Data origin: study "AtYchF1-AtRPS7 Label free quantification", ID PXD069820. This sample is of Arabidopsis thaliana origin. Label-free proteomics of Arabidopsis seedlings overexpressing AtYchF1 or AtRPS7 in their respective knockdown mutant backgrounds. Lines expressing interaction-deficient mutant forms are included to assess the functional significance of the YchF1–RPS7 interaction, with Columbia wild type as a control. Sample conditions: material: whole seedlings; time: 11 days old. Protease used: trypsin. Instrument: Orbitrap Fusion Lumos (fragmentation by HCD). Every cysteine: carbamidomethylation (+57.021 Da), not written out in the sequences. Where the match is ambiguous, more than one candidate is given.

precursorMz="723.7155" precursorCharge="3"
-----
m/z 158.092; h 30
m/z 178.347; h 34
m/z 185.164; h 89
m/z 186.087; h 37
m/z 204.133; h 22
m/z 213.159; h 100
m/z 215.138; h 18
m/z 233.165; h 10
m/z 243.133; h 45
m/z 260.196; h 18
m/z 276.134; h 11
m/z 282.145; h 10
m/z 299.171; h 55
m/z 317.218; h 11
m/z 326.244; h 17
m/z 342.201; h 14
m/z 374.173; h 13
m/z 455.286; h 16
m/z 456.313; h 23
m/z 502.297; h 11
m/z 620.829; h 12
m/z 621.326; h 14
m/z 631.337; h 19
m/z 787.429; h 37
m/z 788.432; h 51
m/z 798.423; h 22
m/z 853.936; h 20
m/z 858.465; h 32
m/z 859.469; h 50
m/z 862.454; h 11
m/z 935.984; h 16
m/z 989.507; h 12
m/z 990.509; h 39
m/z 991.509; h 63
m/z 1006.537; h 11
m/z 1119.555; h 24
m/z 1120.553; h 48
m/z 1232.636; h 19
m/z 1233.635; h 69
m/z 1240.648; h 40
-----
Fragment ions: y2 at 260.196, y4 at 456.313, y8 at 1006.537, y10 at 1240.648, y10 2+ at 620.829, y14 2+ at 798.423, y15 2+ at 862.454, y16 2+ at 935.984, b2 at 186.087, b3 at 299.171, y8-NH3 at 989.507, y15-NH3 2+ at 853.936, b3-NH3 at 282.145, a2 at 158.092, y10 2+ M+1 at 621.326
Rank 1: NALFQGGLQPHNYCLPVLK - probable, 90%
PTMs: only the fixed ones; Chemical formula: C99H153N27O26S; Calculated mass: 2168.1201 Da; Intensity explained: 28%; Bond coverage: 8 of 18; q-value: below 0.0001; Protein match: Dihydroorotase, mitochondrial (PYR4, O04904); Position in protein: 238-256; Observed mass: 2168.125 Da; Residues whose order the peaks leave open: N1-A2, G6-Q9, P10-H11, N12-L15, P16-V17, L18-K19
Probable second peptide in the scan: IVLEMAGVENALGK, 2+, precursor 722.40. Ions: y2 at 204.133, b2 at 213.159, y3 at 317.218, b3 at 326.244, b4 at 455.286, y5 at 502.297, y6 at 631.337, y8 at 787.429, y9 at 858.465